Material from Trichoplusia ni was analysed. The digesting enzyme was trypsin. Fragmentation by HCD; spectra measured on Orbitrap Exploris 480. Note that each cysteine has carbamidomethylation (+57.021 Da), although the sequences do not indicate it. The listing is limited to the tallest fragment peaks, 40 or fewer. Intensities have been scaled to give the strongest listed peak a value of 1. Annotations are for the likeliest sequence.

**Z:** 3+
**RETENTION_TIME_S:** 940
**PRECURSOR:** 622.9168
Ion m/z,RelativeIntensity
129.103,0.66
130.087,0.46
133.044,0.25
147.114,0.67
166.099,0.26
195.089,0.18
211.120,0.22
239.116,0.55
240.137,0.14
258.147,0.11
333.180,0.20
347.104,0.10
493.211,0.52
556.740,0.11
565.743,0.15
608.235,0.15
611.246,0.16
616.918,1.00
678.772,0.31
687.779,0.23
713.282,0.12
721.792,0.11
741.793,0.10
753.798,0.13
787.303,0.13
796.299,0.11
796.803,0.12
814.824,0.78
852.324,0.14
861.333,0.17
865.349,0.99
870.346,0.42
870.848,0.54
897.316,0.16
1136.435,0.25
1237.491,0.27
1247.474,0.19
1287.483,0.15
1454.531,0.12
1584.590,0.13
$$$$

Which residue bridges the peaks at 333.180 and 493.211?
Subtraction gives 160.031, which matches the residue mass of cysteine (C) with carbamidomethylation (160.031).

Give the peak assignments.
147.114 y_1 +K | 333.180 y_3 +GE | 493.211 y_4 +C | 608.235 y_5 +D | 897.316 y_7 +CE | 721.792 y_11++ | 814.824 y_13++ +GE | 865.349 y_14++ +T | 239.116 b_2 +HT | 565.743 b_9++ | 687.779 b_11++ +ED | 796.299 b_13++ +CG | 129.103 y_1-H2O | 130.087 y_1-NH3 | 258.147 y_2-H2O | 713.282 y_11-NH3++ | 556.740 b_9-H2O++ | 678.772 b_11-H2O++ | 787.303 b_13-H2O++ | 211.120 a_2 | 616.918 p-H2O+++ | 347.104 CGE internal | 133.044 immonium C(cam) | 796.803 b_13++ M+1

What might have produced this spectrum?
HTGERPYECEDCGEK (almost certain, 99%)